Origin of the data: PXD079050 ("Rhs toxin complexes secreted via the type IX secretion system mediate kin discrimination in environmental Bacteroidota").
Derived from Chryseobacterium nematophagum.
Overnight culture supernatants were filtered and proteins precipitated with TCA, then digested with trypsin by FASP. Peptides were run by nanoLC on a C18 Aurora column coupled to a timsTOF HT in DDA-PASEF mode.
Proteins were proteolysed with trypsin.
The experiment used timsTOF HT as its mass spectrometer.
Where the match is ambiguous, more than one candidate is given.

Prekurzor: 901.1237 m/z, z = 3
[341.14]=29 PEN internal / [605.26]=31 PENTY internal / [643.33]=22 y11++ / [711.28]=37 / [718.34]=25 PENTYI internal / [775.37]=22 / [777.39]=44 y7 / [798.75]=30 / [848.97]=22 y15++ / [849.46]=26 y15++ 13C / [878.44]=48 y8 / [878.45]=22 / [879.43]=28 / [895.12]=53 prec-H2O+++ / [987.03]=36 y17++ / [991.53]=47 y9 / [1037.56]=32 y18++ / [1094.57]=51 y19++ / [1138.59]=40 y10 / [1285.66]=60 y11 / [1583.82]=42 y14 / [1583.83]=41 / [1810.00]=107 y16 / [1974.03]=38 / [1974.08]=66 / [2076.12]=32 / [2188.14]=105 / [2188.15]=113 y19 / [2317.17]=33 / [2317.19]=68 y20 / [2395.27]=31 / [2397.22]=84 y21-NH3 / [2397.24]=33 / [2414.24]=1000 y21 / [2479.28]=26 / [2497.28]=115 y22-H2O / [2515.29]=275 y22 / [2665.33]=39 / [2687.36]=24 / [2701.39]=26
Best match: GETPENTYILANLFFLTGNKEMAK - 0.99
PTMs: none
Chemical formula: C122H189N29O38S
Calculated monoisotopic mass: 2700.3469 Da
Precursor error: +0.9 ppm
Explained intensity: 79%
Protein: DUF255 domain-containing protein (D1632_07470, A0A3M7L9K7)
Neutral mass: 2700.349 Da
Order taken from the database: G1-E2, A11-L13, G18-K24